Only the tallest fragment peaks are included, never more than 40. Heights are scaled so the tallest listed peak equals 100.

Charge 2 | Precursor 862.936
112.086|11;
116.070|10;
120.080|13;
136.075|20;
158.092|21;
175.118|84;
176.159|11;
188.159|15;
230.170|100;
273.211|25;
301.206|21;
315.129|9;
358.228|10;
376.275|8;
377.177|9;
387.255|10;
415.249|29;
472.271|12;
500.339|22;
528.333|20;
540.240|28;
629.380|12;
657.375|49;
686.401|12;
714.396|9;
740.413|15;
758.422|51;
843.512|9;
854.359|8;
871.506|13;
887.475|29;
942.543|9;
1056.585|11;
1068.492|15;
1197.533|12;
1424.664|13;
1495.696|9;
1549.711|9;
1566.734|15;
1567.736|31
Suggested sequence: [TMT6plex]-AGGIETIANEYSDR 99%
Mods: a TMT 6/10/11-plex tag on the N-terminus; Molecular formula: C70[13C]4H118N19[15N]O27; Theoretical neutral mass: 1723.8580 Da; Matched intensity: 77%; Cleavages seen: 12 of 13; Protein: Heat shock 70 kDa protein 4 (HSPA4, P34932); Protein's organism: Homo sapiens; Observed mass: 1723.857 Da; Residues whose order the peaks leave open: S12-D13
Interpreted peaks:
  175.118 y1
  377.177 y3
  540.240 y4
  854.359 y7
  1068.492 y9
  1197.533 y10
  1424.664 y13
  301.206 b1
  358.228 b2
  415.249 b3
  528.333 b4
  657.375 b5
  758.422 b6
  871.506 b7
  942.543 b8
  1056.585 b9
  158.092 y1-17
  740.413 b6-18
  273.211 a1
  387.255 a3
  500.339 a4
  629.380 a5
  843.512 a7
  315.129 internal-ANE
  112.086 R-17 immonium
  136.075 Y immonium
  230.170 whole tag

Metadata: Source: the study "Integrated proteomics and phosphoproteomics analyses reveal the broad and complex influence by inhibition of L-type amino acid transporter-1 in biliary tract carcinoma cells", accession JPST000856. The sample analysed here came from Homo sapiens. Conditions of this sample: strain: KKU-213; material: biliary tract cancer cells; extract: whole proteome. The peptides result from digestion with trypsin. The peptides were measured on Q Exactive.